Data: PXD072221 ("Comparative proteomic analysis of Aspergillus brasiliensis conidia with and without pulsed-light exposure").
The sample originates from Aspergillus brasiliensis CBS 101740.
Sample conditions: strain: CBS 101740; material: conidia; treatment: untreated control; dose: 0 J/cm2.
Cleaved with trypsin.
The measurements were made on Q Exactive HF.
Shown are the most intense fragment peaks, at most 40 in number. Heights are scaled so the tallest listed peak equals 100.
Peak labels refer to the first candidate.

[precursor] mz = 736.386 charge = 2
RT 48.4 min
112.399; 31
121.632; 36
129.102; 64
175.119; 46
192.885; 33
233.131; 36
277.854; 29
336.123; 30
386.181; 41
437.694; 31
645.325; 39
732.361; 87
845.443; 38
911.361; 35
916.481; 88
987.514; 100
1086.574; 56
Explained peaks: 175.119: y1 | 386.181: b3 | 645.325: y6 | 732.361: y7 | 845.443: y8 | 916.481: y9 | 987.514: y10 | 1086.574: y11
Top hit: AWQVAALSSPTNAR
P(correct): 99%
Could also be: none found
Modifications: none | Molecular formula: C64H102N20O20 | Monoisotopic mass: 1470.7579 Da | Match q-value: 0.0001 | Precursor neutral mass: 1470.757 Da | Residues whose order the peaks leave open: A1-Q3, S9-A13